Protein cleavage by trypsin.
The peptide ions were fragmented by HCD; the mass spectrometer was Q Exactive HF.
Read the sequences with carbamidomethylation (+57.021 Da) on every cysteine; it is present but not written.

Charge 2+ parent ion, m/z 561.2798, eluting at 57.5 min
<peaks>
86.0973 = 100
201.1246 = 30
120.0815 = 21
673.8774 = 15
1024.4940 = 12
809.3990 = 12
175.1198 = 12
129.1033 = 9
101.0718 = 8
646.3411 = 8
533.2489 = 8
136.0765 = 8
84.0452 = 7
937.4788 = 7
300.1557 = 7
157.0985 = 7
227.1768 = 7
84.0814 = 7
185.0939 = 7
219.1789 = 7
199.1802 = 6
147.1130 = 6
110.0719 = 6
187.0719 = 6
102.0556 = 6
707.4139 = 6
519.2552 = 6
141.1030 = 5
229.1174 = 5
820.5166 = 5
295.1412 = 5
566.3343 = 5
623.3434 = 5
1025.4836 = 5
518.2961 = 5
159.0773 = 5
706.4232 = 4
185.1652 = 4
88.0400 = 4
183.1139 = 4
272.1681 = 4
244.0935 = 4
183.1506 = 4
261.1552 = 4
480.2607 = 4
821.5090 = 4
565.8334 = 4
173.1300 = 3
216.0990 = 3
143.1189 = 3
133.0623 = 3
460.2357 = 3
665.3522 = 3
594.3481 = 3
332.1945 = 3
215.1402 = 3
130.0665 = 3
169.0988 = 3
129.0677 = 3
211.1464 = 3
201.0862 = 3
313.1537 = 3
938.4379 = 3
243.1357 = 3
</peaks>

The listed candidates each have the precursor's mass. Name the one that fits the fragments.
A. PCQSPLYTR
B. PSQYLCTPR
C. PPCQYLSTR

Option B, PSQYLCTPR. The b and y ions that match come to 2 for A, 8 for B and 2 for C.

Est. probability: 0.99
Explained peaks: y1+ at 175.1198; y2+ at 272.1681; y4+ at 533.2489; y5+ at 646.3411; y6+ at 809.3990; y7+ at 937.4788; y8+ at 1024.4940; b2+ at 185.0939; b3+ at 313.1537; y7-H2O++ at 460.2357; b3-H2O+ at 295.1412; a2+ at 157.0985; Imm-Q-NH3 at 84.0452; Imm-L/I at 86.0973; Imm-Q at 101.0718; Imm-Y at 136.0765